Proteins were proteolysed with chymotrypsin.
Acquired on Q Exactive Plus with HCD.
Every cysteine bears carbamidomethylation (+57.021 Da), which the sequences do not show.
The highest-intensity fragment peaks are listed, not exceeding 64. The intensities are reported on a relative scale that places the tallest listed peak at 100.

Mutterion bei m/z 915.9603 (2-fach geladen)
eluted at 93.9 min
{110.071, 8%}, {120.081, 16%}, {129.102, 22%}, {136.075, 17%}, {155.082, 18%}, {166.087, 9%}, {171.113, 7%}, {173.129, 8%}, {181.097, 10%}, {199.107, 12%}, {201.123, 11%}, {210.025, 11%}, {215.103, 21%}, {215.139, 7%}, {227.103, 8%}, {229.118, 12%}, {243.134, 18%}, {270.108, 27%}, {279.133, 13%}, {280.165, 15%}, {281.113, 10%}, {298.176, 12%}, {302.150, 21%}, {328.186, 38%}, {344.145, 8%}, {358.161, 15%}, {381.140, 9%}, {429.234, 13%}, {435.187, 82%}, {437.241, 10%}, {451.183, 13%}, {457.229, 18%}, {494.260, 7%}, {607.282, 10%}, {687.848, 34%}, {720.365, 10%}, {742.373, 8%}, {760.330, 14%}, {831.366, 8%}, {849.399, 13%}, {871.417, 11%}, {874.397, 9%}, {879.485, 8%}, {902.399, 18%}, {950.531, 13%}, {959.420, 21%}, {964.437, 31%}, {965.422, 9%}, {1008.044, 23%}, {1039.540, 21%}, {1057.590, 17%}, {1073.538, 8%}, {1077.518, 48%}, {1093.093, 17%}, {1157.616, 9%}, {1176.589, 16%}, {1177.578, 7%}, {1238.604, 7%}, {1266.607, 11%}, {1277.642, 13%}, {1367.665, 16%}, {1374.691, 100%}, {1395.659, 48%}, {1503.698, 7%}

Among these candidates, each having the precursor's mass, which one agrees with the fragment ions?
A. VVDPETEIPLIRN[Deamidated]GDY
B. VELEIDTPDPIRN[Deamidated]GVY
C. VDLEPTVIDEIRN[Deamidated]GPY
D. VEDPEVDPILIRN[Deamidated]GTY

Choice C (VDLEPTVIDEIRN[Deamidated]GPY). b and y ions matched: 0 for A, 1 for B, 13 for C and 3 for D.

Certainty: 0.98
Annotated peaks: 279.133 [y2] | 451.183 [y4] | 607.282 [y5] | 720.365 [y6] | 964.437 [y8] | 1077.518 [y9] | 1176.589 [y10] | 1277.642 [y11] | 1374.691 [y12] | 687.848 [y12++] | 215.103 [b2] | 328.186 [b3] | 457.229 [b4] | 429.234 [a4] | 270.108 [internal-N[Deamidated]GP] | 280.165 [internal-PTV-H2O] | 298.176 [internal-PTV] | 358.161 [internal-DLE] | 136.075 [Y immonium]